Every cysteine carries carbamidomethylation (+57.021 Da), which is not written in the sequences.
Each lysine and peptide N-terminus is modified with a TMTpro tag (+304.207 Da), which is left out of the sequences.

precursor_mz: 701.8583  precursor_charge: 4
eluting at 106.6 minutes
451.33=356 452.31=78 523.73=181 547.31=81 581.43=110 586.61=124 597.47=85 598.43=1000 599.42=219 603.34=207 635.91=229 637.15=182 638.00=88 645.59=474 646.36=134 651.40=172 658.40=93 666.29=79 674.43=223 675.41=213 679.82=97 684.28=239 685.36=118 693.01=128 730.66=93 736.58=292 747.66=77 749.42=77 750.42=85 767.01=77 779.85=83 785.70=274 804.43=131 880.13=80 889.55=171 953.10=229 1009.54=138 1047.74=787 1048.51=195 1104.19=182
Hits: {"ELQENQDEIENMMNAIFK": "90%"}
Modifications: only the fixed ones
Precursor mass error: +0.8 ppm
Share of listed intensity explained: 44%
Source protein: Cohesin subunit SA-2 (STAG2, Q8N3U4)
Protein positions: 273-290
Species: Homo sapiens
Neutral mass: 2803.404 Da
Stretches of unproven order: E1-L2, Q3-E4, N5-Q6, D7-E10, N11-M12, M13-A15
Fragment ions: y1 451.33; y1 isotope 452.31; b2 547.31; y2-NH3 or b7++ 581.43; y2 598.43; y2 isotope 599.42; b3-NH3 658.40; b10++ 767.01; b4 804.43; y12++ 880.13; b12++ 889.55; y6-H2O 1009.54; b15++ 1047.74; b16++ 1104.19

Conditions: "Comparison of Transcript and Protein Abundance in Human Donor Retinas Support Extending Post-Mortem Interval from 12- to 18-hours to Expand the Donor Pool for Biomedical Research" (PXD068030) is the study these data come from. Sample: Homo sapiens. Proteolytic enzyme: trypsin. Instrument used: Orbitrap Eclipse. Fragmentation used: CID. Fragment m/z values are accurate only to about 0.5.